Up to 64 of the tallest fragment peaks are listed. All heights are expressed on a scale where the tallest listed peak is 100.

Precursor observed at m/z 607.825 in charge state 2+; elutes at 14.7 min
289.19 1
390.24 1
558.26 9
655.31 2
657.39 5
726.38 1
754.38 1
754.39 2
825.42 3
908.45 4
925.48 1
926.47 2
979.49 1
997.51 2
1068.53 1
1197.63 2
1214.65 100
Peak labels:
mz,ion
289.19,y3 +AAK
390.24,y4 +T
657.39,y7 +PVA
558.26,b5
655.31,b6 +P
754.39,b7 +V
825.42,b8 +A
926.47,b9 +T
997.51,b10 +A
1068.53,b11 +A
908.45,b9-H2O
979.49,b10-H2O
726.38,a7
1214.65,parent
Suggested sequence: RQASDPVATAAK [very high]
Chemical formula: C50H87N17O18
Theoretical neutral mass: 1213.6415 Da
Intensity explained: 97%
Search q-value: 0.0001
Organism: Caulobacter vibrioides
Neutral mass: 1213.635 Da
Order not shown by the fragments: R1-D5

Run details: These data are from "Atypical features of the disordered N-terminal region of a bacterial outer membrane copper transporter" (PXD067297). This one is from Caulobacter vibrioides NA1000. Conditions of this sample: strain: NA1000; medium: PYE. The proteins were cleaved with trypsin. The peptides were measured on timsTOF Pro.